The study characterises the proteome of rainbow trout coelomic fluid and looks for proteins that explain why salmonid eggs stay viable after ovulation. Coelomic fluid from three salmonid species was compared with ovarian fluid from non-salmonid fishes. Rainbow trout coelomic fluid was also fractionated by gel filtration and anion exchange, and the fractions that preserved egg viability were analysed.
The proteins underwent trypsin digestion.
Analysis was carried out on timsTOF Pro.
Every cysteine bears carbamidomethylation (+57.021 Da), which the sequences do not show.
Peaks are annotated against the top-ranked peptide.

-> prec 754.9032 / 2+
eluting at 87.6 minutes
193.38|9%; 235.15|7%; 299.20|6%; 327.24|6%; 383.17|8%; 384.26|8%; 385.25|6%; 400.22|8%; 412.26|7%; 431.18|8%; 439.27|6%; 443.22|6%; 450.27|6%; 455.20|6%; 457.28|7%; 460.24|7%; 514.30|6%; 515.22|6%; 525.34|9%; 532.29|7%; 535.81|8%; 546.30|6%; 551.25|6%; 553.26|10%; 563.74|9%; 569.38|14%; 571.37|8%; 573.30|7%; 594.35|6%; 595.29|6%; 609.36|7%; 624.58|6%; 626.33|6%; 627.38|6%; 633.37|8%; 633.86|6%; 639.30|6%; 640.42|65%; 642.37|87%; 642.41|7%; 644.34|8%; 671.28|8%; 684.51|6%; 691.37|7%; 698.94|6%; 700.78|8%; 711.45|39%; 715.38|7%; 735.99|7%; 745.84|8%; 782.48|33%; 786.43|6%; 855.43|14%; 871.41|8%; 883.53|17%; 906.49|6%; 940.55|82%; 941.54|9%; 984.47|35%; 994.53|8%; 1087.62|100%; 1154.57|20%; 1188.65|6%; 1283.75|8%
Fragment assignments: [(984.47, "y8"), (1154.57, "y10"), (855.43, "y7"), (525.34, "b6"), (384.26, "a5"), (412.26, "b5"), (460.24, "y4"), (443.22, "y4-NH3")]
What it could be:
* AGLLGLEFFTPESK (90%)
Modified residues: none | Calculated monoisotopic mass: 1507.7922 Da | Matched intensity: 12% | Bonds covered: 5 of 13 | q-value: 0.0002 | Observed mass: 1507.792 Da | Order not fixed by the main ion series: A1-L4, F8-T10, P11-K14
Probable second peptide in the scan: LLPVFGTAAAALPLR (2+, m/z 755.46): y5 569.38, b6 627.38, y6 640.42, y7 711.45, y8 782.48, y9 883.53, y10 940.55, b10 941.54, y11 1087.62, y13 1283.75